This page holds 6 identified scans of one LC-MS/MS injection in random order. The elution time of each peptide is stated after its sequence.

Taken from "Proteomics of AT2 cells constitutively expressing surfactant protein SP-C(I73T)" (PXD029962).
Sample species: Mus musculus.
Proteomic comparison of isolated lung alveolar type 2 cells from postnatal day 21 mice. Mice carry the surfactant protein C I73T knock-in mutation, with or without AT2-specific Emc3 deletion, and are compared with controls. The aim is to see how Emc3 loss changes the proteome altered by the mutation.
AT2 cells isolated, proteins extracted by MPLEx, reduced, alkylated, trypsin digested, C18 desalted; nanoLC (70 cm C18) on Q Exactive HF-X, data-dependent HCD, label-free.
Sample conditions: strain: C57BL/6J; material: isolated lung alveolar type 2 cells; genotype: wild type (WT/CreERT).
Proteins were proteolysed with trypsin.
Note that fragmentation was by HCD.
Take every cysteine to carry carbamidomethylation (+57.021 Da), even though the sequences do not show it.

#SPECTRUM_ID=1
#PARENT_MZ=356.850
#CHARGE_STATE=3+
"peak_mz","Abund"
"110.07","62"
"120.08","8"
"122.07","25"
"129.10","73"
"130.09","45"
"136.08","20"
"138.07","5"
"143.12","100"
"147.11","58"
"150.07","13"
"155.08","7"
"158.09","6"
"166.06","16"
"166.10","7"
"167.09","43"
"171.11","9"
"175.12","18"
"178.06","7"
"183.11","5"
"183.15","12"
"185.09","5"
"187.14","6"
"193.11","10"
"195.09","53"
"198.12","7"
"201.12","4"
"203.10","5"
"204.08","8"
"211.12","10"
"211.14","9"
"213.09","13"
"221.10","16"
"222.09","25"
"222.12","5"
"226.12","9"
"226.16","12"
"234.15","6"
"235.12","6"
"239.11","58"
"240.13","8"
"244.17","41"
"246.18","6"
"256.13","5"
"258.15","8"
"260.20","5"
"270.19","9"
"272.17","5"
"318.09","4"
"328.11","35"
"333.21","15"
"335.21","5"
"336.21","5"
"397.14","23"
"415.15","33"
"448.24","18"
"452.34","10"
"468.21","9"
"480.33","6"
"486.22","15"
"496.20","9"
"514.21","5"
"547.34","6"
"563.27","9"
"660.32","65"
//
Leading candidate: GLTHPDDSVK
Confidence: 0.99
Peak annotations: 110.07 H immonium; 129.10 y1-H2O; 130.09 y1-NH3; 143.12 a2; 147.11 y1; 171.11 b2; 244.17 a3; 246.18 y2; 318.09 int. DDS; 328.11 int. PDD; 333.21 y3; 415.15 int. PDDS; 448.24 y4; 514.21 int. PDDSV; 563.27 y5; 660.32 y6
RT: 13.3 min

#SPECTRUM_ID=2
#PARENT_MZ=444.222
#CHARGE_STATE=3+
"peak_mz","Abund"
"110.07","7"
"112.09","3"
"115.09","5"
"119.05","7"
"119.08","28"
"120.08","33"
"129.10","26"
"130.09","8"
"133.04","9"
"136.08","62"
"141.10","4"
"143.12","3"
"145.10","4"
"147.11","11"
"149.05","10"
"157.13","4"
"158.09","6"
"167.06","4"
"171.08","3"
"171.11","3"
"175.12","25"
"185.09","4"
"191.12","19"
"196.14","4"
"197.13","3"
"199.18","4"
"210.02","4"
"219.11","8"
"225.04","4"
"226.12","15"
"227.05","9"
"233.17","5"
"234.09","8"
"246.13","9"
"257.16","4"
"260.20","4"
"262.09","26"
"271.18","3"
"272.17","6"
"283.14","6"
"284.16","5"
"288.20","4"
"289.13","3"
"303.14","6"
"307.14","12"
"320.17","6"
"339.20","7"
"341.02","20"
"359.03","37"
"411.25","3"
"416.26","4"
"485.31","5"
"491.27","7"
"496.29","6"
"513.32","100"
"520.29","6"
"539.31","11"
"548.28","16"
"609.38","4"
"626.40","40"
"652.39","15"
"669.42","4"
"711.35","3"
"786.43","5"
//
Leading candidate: YRVEYEALCK
Confidence: 0.99
Peak annotations: 112.09 R-NH3 immonium; 129.10 y1-H2O; 130.09 y1-NH3; 133.04 C(cam) immonium; 136.08 Y immonium; 147.11 y1; 289.13 y2-H2O; 303.14 b2-NH3; 307.14 y2; 320.17 b2; 491.27 y4; 520.29 a4; 548.28 b4; 711.35 b5
Probably co-isolated: TCLPQIR/2 at m/z 444.24, with 175.12 y1; 262.09 b2; 288.20 y2; 416.26 y3; 513.32 y4; 626.40 y5; 786.43 y6
RT: 46.7 min

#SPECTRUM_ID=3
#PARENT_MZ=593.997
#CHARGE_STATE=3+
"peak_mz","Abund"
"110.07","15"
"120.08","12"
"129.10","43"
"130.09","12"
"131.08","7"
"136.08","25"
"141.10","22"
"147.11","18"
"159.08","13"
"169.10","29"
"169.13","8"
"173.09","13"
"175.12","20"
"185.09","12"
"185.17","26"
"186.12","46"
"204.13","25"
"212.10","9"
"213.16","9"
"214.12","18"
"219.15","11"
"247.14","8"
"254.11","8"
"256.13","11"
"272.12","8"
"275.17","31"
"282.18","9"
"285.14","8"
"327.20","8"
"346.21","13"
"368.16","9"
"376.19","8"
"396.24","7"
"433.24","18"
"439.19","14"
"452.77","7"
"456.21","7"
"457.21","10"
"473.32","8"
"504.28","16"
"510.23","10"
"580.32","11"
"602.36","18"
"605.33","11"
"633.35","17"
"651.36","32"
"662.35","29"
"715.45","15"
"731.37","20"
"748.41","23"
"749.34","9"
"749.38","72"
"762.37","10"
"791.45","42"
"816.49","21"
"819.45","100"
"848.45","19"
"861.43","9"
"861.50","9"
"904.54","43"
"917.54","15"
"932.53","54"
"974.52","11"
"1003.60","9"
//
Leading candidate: APARPASPALVSGTASAAGK
Confidence: 0.99
Peak annotations: 129.10 y1-H2O; 130.09 y1-NH3; 131.08 int. AS-CO; 141.10 a2; 147.11 y1; 159.08 int. AS; 169.10 b2; 173.09 int. TA; 185.09 int. SP; 185.17 int. LV-CO; 186.12 y2-H2O; 204.13 y2; 213.16 int. LV; 256.13 int. PAS; 275.17 y3; 282.18 int. PAL; 346.21 y4; 396.24 b4; 433.24 y5; 504.28 y6; 580.32 int. PARPAS; 605.33 y7; 633.35 b7-H2O; 651.36 b7; 662.35 y8; 731.37 y9-H2O; 748.41 b8; 749.38 y9; 791.45 a9; 819.45 b9; 848.45 y10; 904.54 a10; 932.53 b10
RT: 37.6 min

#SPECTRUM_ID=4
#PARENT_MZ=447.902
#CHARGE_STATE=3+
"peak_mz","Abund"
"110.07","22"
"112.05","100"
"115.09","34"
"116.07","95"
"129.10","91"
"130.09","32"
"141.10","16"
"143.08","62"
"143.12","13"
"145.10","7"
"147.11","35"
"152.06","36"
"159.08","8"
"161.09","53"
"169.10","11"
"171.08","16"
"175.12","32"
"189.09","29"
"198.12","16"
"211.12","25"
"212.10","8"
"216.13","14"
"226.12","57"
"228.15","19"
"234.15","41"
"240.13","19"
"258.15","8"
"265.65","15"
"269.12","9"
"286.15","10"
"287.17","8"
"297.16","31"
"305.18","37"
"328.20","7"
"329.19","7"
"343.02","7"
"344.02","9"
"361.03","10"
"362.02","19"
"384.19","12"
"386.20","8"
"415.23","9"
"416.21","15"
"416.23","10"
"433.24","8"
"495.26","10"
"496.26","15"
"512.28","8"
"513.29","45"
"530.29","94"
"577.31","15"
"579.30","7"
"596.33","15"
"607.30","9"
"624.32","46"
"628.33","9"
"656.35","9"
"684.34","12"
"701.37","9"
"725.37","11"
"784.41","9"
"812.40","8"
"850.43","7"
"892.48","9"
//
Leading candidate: STARPNGQPQASK
Confidence: 0.99
Peak annotations: 129.10 y1-H2O; 130.09 y1-NH3; 147.11 y1; 161.09 a2; 171.08 b2-H2O; 189.09 b2; 216.13 y2-H2O; 234.15 y2; 265.65 y5^2+; 269.12 int. PNG; 287.17 y3-H2O; 297.16 int. PQA; 305.18 y3; 329.19 int. TAR; 384.19 int. PQAS; 415.23 y4-H2O; 416.21 y4-NH3; 416.23 b4; 433.24 y4; 512.28 y5-H2O; 530.29 y5; 577.31 y11^2+; 656.35 a7; 684.34 b7; 784.41 a8; 812.40 b8
RT: 6.2 min

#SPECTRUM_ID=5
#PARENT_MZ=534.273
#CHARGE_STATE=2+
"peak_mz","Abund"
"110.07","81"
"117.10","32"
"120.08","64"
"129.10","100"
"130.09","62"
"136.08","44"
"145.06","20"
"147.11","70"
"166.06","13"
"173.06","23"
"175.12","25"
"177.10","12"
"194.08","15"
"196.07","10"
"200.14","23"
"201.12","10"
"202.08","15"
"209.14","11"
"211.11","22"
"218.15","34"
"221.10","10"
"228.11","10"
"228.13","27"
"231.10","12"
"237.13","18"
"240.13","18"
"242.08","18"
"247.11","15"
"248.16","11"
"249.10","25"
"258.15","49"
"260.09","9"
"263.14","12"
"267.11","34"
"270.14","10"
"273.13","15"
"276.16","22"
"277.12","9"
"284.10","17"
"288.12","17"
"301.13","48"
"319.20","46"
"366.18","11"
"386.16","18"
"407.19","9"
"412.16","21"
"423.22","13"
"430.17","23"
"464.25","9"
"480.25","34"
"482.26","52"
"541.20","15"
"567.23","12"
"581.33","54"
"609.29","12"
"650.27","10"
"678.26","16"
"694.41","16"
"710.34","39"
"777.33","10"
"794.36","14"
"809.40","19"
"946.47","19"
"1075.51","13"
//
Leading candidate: DGSNIVYTAK
Confidence: 0.99
Peak annotations: 129.10 y1-H2O; 130.09 y1-NH3; 136.08 Y immonium; 145.06 a2; 147.11 y1; 173.06 b2; 200.14 y2-H2O; 201.12 y2-NH3; 218.15 y2; 242.08 b3-H2O; 260.09 b3; 319.20 y3; 464.25 y4-H2O; 482.26 y4; 581.33 y5; 694.41 y6
RT: 27.0 min

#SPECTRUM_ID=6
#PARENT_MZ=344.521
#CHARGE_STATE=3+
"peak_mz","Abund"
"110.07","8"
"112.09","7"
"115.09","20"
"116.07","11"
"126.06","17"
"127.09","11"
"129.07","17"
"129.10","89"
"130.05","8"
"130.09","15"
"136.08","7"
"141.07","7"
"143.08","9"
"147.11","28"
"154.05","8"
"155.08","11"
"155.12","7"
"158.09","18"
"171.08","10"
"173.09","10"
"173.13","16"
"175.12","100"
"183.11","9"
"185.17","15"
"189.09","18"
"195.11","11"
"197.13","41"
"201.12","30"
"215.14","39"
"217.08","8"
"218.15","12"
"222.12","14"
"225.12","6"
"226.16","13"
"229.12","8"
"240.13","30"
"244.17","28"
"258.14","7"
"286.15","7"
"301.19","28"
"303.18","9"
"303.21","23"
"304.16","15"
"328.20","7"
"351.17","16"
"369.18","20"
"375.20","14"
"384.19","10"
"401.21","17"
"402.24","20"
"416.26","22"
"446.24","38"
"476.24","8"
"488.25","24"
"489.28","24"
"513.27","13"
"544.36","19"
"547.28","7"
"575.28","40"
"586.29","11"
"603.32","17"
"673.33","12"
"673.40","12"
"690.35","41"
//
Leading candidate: SEAAEKLQR
Confidence: 0.95
Peak annotations: 112.09 R-NH3 immonium; 158.09 y1-NH3; 175.12 y1; 189.09 a2; 217.08 b2; 286.15 y2-NH3; 303.18 y2; 328.20 y5-H2O^2+; 416.26 y3; 544.36 y4; 673.40 y5
RT: 9.8 min